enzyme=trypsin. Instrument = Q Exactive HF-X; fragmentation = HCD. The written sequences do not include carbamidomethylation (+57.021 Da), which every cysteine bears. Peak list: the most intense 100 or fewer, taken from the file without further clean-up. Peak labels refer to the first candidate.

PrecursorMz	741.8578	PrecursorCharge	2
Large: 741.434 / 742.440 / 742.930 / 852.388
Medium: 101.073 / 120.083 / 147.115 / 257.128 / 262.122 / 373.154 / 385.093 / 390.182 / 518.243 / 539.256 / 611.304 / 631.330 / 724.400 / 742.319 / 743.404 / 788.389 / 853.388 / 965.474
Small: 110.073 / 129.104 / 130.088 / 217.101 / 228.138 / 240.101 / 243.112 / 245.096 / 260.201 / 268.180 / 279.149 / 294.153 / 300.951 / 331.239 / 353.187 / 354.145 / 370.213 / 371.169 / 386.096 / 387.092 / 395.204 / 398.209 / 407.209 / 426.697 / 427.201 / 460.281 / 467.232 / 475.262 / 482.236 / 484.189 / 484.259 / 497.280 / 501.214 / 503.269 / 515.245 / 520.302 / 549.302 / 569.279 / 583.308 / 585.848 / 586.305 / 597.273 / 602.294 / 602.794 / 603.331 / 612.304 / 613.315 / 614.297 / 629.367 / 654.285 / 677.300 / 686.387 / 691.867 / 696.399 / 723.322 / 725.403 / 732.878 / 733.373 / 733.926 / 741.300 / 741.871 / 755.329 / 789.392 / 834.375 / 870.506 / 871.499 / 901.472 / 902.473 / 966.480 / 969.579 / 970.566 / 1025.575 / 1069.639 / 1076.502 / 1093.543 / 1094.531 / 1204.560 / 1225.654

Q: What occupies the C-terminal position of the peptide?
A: K (lysine).

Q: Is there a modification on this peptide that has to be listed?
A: Yes. Modification(s): oxidation on M12.

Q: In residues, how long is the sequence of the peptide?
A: Number of residues: 13.

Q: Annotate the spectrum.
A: y1 147.12; y2 294.15; y3 395.20; y4 482.24; y5 539.26; y6 654.29; y7 755.33; y8 852.39; y8^2 426.70; y9 965.47; y10 1093.54; y11^2 611.30; b2 262.12; b3 390.18; b4 518.24; b5 631.33; y1-H2O 129.10; y1-NH3 130.09; y8-CH4SO 788.39; y8-H2O 834.38; y9-CH4SO 901.47; y10-NH3 1076.50; y11-NH3 1204.56; y11-H2O^2 602.29; b2-NH3 245.10; b3-NH3 373.15; b4-NH3 501.21; b5-H2O 613.32; b5-NH3 614.30; a5 603.33; internal NQ 243.11; internal QQ 257.13; internal QQL 370.21; internal NQQL 484.26; immonium Q 101.07; immonium F 120.08; y8^2+i 427.20; y11-H2O^2+i 602.79; y8-CH4SO+i 789.39; y8+i 853.39; y9-CH4SO+i 902.47; y9+i 966.48

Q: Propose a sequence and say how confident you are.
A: FNQQLPTDGSTM[Oxidation]K
Conf.: confident, 99%

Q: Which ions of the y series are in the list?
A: y1, y2, y3, y4, y5, y6, y7, y8, y9, y10 and y11.